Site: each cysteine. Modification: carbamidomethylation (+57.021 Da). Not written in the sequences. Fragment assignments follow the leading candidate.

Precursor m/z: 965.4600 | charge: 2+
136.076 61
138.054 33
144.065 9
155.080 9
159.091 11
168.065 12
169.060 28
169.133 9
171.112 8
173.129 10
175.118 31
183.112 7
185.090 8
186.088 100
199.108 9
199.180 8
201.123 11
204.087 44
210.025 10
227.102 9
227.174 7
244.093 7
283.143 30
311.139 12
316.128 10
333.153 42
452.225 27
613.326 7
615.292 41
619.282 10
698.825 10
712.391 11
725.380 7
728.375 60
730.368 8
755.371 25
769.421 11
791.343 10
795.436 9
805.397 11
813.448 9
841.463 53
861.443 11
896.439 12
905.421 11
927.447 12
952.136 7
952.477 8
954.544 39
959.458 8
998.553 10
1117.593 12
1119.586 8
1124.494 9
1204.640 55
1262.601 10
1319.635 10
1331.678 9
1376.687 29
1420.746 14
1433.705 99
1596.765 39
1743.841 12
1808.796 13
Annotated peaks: [(175.118, "y1"), (452.225, "y3"), (615.292, "y4"), (728.375, "y5"), (841.463, "y6"), (954.544, "y7"), (1117.593, "y8"), (1204.640, "y9"), (1376.687, "y11"), (1433.705, "y12"), (1596.765, "y13"), (1743.841, "y14"), (186.088, "b2"), (333.153, "b3"), (927.447, "y15-H2O^2"), (169.060, "b2-NH3"), (316.128, "b3-NH3"), (199.180, "internal II-CO"), (227.174, "internal II"), (283.143, "internal FY-CO"), (311.139, "internal FY"), (136.076, "imm Y")]
Match: GQFYGGDSYIILYNYR isolated at M+1
Confidence: high, 90%
PTMs: none
Chemical formula: C91H125N21O26
Monoisotopic mass: 1927.9105 Da
Matched intensity: 63%
Protein: Gelsolin (GSN, P06396)
Residues: 466-481
Organism: Homo sapiens
Order not shown by the fragments: G1-Q2, G6-D7, N14-Y15

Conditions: The sample under study is from Homo sapiens. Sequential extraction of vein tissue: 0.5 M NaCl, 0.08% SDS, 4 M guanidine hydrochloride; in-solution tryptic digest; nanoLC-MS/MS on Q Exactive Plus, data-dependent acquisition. The method of fragmentation was HCD.